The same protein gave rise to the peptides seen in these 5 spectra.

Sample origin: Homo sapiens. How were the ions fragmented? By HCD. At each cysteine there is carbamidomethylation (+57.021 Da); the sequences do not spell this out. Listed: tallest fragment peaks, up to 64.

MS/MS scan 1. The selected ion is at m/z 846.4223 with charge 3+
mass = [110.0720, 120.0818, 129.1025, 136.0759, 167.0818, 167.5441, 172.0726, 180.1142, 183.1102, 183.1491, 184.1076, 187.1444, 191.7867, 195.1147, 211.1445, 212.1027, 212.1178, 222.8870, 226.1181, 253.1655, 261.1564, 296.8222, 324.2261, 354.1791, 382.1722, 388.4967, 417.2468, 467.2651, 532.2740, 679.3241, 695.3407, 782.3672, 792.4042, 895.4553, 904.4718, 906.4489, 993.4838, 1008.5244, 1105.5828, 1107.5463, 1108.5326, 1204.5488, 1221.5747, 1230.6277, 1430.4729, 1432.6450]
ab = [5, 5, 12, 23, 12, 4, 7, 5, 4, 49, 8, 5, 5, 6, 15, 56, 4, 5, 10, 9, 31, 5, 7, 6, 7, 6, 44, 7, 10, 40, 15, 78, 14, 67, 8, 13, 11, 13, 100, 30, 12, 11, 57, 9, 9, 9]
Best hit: IRMYDLNSNNPNPIISYDGVNK, probability 0.99
Interpreted peaks: y1-H2O at 129.1025 | imm(Y) at 136.0759 | int PI-CO at 183.1491 | int NP-CO at 184.1076 | int PI at 211.1445 | int NP at 212.1027 | b2-NH3 at 253.1655 | y2 at 261.1564 | int PII at 324.2261 | y4 at 417.2468 | y5 at 532.2740 | b5 at 679.3241 | y6 at 695.3407 | y7 at 782.3672 | b6 at 792.4042 | y8 at 895.4553 | b7 at 906.4489 | b8 at 993.4838 | y9 at 1008.5244 | y10 at 1105.5828 | b9 at 1107.5463 | b10-NH3 at 1204.5488 | b10 at 1221.5747 | b12 at 1432.6450

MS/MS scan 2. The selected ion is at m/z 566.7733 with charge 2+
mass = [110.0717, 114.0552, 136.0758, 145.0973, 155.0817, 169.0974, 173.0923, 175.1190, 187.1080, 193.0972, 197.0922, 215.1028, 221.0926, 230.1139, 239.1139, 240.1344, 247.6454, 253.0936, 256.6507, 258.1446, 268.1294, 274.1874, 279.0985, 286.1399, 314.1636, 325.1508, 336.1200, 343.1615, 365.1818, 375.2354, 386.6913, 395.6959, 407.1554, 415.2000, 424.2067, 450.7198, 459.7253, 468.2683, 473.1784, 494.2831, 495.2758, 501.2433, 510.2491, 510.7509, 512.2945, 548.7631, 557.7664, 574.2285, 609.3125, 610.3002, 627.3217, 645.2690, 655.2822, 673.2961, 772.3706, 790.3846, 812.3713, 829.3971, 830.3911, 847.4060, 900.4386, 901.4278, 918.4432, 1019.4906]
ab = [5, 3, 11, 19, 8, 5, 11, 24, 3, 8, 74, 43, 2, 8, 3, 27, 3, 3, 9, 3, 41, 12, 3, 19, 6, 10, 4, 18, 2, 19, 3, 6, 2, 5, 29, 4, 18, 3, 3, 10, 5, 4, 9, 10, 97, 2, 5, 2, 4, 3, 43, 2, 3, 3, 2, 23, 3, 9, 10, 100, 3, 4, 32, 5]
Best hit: [+42.0106]-ATAGYDHTVR, probability 0.99
Interpreted peaks: imm(H) at 110.0717 | b1 at 114.0552 | imm(Y) at 136.0758 | int TA-CO at 145.0973 | int TA-H2O at 155.0817 | int TA at 173.0923 | y1 at 175.1190 | a2 at 187.1080 | int GY-CO at 193.0972 | b2-H2O at 197.0922 | b2 at 215.1028 | int GY at 221.0926 | int TAG at 230.1139 | int HT at 239.1139 | int DH at 253.0936 | a3 at 258.1446 | b3-H2O at 268.1294 | y2 at 274.1874 | int YD at 279.0985 | b3 at 286.1399 | y5 2+ at 314.1636 | b4-H2O at 325.1508 | int GYD at 336.1200 | b4 at 343.1615 | y3 at 375.2354 | y6-H2O 2+ at 386.6913 | y6 2+ at 395.6959 | int AGYD at 407.1554 | y7-H2O 2+ at 415.2000 | y7 2+ at 424.2067 | y8-H2O 2+ at 450.7198 | y8 2+ at 459.7253 | int GYDH at 473.1784 | y4-H2O at 494.2831 | y9-H2O 2+ at 501.2433 | y9 2+ at 510.2491 | y9 2+ isotope at 510.7509 | y4 at 512.2945 | precursor-H2O 2+ at 557.7664 | y5-H2O at 609.3125 | y5-NH3 at 610.3002 | y5 at 627.3217 | y6-H2O at 772.3706 | y6 at 790.3846 | y7-H2O at 829.3971 | y7 at 847.4060 | y8-H2O at 900.4386 | y8 at 918.4432 | y9 at 1019.4906

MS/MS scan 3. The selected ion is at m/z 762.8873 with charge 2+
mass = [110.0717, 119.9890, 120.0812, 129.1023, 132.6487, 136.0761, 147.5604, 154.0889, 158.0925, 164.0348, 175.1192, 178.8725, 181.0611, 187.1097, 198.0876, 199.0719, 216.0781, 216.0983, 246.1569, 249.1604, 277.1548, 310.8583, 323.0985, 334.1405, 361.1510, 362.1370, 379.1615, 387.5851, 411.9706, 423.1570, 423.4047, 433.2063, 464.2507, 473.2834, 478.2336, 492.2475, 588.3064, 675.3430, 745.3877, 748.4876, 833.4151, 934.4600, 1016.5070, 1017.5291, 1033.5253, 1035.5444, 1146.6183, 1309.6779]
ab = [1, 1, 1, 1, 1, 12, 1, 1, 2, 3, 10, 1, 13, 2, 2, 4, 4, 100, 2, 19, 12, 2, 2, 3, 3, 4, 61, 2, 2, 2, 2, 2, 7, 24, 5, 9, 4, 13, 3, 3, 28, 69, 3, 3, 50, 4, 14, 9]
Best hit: SQYIVTASSDNLAR, probability 0.99
Interpreted peaks: imm(Y) at 136.0761 | y1-NH3 at 158.0925 | y1 at 175.1192 | b2-H2O at 198.0876 | b2-NH3 at 199.0719 | b2 at 216.0983 | y2 at 246.1569 | int YI-CO at 249.1604 | int YI at 277.1548 | b3-H2O at 361.1510 | b3-NH3 at 362.1370 | b3 at 379.1615 | a4 at 464.2507 | y4 at 473.2834 | b4 at 492.2475 | y5 at 588.3064 | y6 at 675.3430 | b7-H2O at 745.3877 | y8 at 833.4151 | y9 at 934.4600 | y10-NH3 at 1016.5070 | y10 at 1033.5253 | y11 at 1146.6183 | y12 at 1309.6779

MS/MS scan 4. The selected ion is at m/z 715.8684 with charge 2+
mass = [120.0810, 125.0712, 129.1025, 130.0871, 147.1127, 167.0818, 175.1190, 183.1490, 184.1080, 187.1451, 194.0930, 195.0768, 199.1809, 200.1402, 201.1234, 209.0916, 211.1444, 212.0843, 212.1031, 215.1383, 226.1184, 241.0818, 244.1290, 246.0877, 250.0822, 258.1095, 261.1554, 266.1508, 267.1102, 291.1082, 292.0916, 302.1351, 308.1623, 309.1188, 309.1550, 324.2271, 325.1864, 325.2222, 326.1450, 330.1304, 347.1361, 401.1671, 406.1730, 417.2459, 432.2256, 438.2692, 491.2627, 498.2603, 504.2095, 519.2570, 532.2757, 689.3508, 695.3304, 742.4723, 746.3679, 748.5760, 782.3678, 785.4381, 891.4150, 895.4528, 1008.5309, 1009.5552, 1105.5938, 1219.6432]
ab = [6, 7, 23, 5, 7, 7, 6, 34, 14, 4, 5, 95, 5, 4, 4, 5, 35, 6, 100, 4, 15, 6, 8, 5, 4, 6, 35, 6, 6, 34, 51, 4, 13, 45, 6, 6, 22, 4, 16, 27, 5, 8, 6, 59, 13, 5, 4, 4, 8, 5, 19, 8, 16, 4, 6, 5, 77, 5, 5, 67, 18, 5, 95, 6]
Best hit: NPNPIISYDGVNK, probability 0.99
Interpreted peaks: y1-H2O at 129.1025 | y1-NH3 at 130.0871 | y1 at 147.1127 | int PI-CO at 183.1490 | a2 at 184.1080 | b2-H2O at 194.0930 | b2-NH3 at 195.0768 | int IS at 201.1234 | int PI at 211.1444 | b2 at 212.1031 | y2-NH3 at 244.1290 | y2 at 261.1554 | b3-NH3 at 309.1188 | int PNP at 309.1550 | int PII at 324.2271 | int NPI at 325.1864 | b3 at 326.1450 | b4-NH3 at 406.1730 | y4 at 417.2459 | int NPII at 438.2692 | b5-NH3 at 519.2570 | y5 at 532.2757 | int PIISYD at 689.3508 | y6 at 695.3304 | y7 at 782.3678 | y8 at 895.4528 | y9 at 1008.5309 | y10 at 1105.5938 | y11 at 1219.6432

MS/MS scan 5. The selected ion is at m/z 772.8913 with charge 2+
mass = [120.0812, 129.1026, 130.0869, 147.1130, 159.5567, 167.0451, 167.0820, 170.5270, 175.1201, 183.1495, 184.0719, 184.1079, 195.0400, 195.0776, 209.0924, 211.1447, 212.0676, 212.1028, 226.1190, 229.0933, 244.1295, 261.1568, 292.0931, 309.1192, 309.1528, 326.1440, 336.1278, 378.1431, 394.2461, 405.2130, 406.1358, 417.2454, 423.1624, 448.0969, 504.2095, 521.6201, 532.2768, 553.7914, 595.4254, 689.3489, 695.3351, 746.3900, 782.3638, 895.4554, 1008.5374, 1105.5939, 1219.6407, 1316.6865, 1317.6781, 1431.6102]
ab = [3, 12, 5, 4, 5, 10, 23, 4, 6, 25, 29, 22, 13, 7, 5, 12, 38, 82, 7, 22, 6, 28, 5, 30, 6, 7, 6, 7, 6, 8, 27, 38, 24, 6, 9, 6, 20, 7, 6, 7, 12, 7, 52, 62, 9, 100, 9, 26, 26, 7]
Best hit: NNPNPIISYDGVNK, probability 0.99
Interpreted peaks: y1-H2O at 129.1026 | y1-NH3 at 130.0869 | y1 at 147.1130 | int PI-CO at 183.1495 | int NP-CO at 184.1079 | int PI at 211.1447 | b2-NH3 at 212.0676 | int NP at 212.1028 | b2 at 229.0933 | y2-NH3 at 244.1295 | y2 at 261.1568 | b3-NH3 at 309.1192 | b3 at 326.1440 | y4 at 417.2454 | b4-NH3 at 423.1624 | y5 at 532.2768 | int PIISYD at 689.3489 | y6 at 695.3351 | b7-NH3 at 746.3900 | y7 at 782.3638 | y8 at 895.4554 | y9 at 1008.5374 | y10 at 1105.5939 | y11 at 1219.6407 | y12 at 1316.6865

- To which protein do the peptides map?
  Target of rapamycin complex subunit LST8 (MLST8, Q9BVC4).

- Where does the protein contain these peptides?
  ATAGYDHTVR (16-25), IRMYDLNSNNPNPIISYDGVNK (65-86), NNPNPIISYDGVNK (73-86), NPNPIISYDGVNK (74-86), SQYIVTASSDNLAR (282-295).

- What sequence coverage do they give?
  In residues: 46 of 326, or 14%.